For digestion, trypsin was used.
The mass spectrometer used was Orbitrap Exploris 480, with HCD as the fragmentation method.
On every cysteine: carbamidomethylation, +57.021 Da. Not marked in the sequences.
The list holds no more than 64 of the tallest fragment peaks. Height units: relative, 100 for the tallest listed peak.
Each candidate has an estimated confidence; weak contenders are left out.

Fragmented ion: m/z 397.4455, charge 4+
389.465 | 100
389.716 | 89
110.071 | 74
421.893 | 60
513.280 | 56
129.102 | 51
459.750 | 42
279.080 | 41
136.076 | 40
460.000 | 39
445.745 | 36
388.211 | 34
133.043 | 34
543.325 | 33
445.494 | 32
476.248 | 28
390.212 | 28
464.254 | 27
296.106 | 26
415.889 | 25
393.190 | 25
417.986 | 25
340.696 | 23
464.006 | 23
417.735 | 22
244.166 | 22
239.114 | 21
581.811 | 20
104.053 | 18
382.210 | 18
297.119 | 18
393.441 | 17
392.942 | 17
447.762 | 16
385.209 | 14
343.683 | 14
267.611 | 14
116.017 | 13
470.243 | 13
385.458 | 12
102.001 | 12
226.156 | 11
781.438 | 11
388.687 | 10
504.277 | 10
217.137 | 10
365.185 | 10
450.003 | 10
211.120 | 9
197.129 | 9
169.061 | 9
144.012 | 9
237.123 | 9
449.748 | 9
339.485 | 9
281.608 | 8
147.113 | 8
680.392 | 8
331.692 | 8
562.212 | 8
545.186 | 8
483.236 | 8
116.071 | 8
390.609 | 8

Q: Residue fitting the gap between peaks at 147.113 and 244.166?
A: The gap amounts to 97.053; the matching residue is proline (P) at residue mass 97.053.

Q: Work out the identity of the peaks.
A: 147.113 (y1), 244.166 (y2), 543.325 (y5), 340.696 (y6 2+), 781.438 (y7), 447.762 (y8 2+), 513.280 (y9 2+), 581.811 (y10 2+), 388.211 (y10 3+), 421.893 (y11 3+), 476.248 (y12 3+), 562.212 (b4), 281.608 (b4 2+), 129.102 (y1-H2O), 226.156 (y2-H2O), 504.277 (y9-H2O 2+), 133.043 (a1), 296.106 (a2), 392.942 (parent-H2O 4+), 393.190 (parent-NH3 4+), 211.120 (internal TH-CO), 239.114 (internal TH), 483.236 (internal THMI), 104.053 (immonium M), 110.071 (immonium H), 136.076 (immonium Y), 393.441 (parent-NH3 4+ isotope)

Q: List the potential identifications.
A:
1) CYTHMITHGNKPK 99%

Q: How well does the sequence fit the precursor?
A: The m/z should be 397.4446 in theory, so the error is +2.2 ppm.

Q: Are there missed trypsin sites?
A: Missed cleavages: none.

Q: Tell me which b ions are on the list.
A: b4.